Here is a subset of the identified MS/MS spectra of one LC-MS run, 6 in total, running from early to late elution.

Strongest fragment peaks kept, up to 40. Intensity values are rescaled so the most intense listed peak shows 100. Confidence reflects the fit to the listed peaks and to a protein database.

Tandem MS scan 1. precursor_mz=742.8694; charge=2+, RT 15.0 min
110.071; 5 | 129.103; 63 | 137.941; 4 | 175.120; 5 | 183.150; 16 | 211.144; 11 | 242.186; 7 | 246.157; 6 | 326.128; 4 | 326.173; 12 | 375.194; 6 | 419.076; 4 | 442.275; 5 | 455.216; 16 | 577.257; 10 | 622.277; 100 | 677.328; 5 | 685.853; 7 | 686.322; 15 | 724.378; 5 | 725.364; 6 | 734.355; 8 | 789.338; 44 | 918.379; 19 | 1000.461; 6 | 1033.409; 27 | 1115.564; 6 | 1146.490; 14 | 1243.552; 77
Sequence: LKPLDEPDSDEAR (confidence 99%)
Backbone bonds with an ion: 10 of 12
Assignments:
- y1, 175.120
- PL-CO internal, 183.150
- PL internal, 211.144
- b2, 242.186
- y2, 246.157
- PLD internal, 326.173
- y3, 375.194
- PLDE internal, 455.216
- y5, 577.257
- y11++, 622.277
- y12++, 686.322
- p-NH3++, 734.355
- y7, 789.338
- y8, 918.379
- y9, 1033.409
- y10, 1146.490
- y11, 1243.552

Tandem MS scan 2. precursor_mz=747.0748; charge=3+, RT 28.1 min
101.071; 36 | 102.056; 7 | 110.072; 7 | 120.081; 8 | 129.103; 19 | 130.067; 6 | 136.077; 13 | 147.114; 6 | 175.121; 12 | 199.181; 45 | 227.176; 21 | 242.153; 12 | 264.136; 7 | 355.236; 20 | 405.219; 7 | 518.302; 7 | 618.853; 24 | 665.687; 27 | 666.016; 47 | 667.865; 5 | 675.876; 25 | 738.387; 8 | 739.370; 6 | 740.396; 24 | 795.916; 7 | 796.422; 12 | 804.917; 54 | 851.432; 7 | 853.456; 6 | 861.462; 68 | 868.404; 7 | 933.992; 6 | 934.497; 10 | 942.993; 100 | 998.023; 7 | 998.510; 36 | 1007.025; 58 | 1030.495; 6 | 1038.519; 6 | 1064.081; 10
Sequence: LLQYIEENPHFIQPVSRR (confidence 90%)
Backbone bonds with an ion: 8 of 17
Assignments:
- Imm-Q, 101.071
- Imm-E, 102.056
- Imm-H, 110.072
- Imm-F, 120.081
- Imm-Y, 136.077
- y1, 175.121
- a2, 199.181
- b2, 227.176
- LQ internal, 242.153
- b3, 355.236
- b4, 518.302
- y10++, 618.853
- y11++, 675.876
- y12++, 740.396
- y13-H2O++, 795.916
- y13-H2O++ isotope, 796.422
- y13++, 804.917
- y14++, 861.462
- y15-H2O++, 933.992
- y15-H2O++ isotope, 934.497
- y15++, 942.993
- y16-H2O++, 998.023
- y16-NH3++, 998.510
- y16++, 1007.025

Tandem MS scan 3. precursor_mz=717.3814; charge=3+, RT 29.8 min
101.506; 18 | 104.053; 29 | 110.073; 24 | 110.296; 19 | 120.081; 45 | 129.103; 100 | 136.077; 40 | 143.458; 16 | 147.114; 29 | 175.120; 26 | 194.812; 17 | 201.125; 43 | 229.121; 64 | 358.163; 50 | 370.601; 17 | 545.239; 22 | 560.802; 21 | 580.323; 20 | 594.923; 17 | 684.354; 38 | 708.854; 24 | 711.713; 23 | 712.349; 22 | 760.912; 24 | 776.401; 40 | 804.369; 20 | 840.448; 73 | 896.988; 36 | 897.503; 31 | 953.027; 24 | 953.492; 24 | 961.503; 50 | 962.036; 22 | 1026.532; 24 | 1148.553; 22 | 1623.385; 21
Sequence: VEEIKAGKFDEELDRLMK (confidence 90%)
Backbone bonds with an ion: 6 of 17
Assignments:
- Imm-M, 104.053
- Imm-F, 120.081
- y1-H2O, 129.103
- y1, 147.114
- a2, 201.125
- b2, 229.121
- b3, 358.163
- y17+++, 684.354
- p-NH3+++, 711.713
- y13++, 776.401
- y14++, 840.448
- y15++, 896.988
- y16++, 961.503

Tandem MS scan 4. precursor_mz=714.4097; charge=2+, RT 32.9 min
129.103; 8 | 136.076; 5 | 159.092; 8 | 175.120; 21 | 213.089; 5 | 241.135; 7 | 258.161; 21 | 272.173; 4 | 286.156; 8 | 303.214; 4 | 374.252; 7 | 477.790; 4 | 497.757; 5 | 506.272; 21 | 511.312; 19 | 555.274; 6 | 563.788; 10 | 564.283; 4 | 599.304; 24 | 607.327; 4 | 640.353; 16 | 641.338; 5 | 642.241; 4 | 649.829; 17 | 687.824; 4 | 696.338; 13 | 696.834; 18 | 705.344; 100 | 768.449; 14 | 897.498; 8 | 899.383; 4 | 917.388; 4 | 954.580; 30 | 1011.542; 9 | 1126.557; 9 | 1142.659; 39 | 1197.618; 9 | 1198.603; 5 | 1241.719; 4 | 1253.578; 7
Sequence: WVSTPSLQLVAAR (confidence 90%)
Backbone bonds with an ion: 4 of 12
Assignments:
- Imm-W, 159.092
- y1, 175.120
- a2, 258.161
- b2, 286.156
- y9++, 477.790
- y9, 954.580
- y11, 1142.659
- y12, 1241.719

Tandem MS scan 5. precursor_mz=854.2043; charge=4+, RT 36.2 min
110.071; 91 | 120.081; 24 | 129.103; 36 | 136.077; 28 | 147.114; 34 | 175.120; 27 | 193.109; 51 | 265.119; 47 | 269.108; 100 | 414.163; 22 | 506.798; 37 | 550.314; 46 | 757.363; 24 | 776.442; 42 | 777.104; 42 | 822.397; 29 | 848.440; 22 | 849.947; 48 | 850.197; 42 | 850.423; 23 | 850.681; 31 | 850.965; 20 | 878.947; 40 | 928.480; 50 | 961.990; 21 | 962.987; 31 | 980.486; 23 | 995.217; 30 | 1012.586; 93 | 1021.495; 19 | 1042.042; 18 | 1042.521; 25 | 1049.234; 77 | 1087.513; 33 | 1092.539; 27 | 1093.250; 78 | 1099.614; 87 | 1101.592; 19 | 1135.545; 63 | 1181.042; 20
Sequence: HMYAQIIDDERGITLVSASTLSPELREQLK (confidence 90%)
Backbone bonds with an ion: 8 of 29
Assignments:
- Imm-H, 110.071
- y1-H2O, 129.103
- Imm-Y, 136.077
- y1, 147.114
- b2, 269.108
- b3-H2O, 414.163
- y8++, 506.798
- y9++, 550.314
- y21+++, 776.442
- b14++, 822.397
- p-NH3++++, 849.947
- p-NH3++++ isotope, 850.197
- b15++, 878.947
- b16++, 928.480
- b17-H2O++, 962.987
- y8, 1012.586
- b19-H2O++, 1042.042
- b19-NH3++, 1042.521
- y28+++, 1049.234
- b9, 1087.513
- b20-H2O++, 1092.539
- y9, 1099.614

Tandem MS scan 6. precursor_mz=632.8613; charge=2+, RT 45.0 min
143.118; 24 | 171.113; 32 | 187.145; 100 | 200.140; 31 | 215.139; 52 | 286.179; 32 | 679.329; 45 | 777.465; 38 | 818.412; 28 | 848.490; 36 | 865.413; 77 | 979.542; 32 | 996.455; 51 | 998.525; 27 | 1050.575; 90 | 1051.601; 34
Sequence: TLAMALQFLTR (confidence 90%)
Backbone bonds with an ion: 4 of 10
Assignments:
- a2, 187.145
- b2, 215.139
- b3, 286.179
- y6, 777.465
- y7, 848.490
- y8, 979.542
- y9, 1050.575

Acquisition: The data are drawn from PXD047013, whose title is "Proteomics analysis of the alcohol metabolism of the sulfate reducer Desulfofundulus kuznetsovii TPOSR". The sample derives from Desulfofundulus sp. TPOSR. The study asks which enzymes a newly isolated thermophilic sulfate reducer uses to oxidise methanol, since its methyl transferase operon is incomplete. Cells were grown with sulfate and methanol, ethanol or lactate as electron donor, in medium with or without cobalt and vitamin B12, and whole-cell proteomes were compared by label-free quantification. Recorded for this sample: strain: TPOSR (DSM 110707); genome: GCF_011393055.1; material: cells; treatment: lactate (20 mM) as electron donor; time: mid-exponential phase. Protein cleavage by trypsin. Acquisition details: instrument Orbitrap Exploris 480, fragmentation HCD.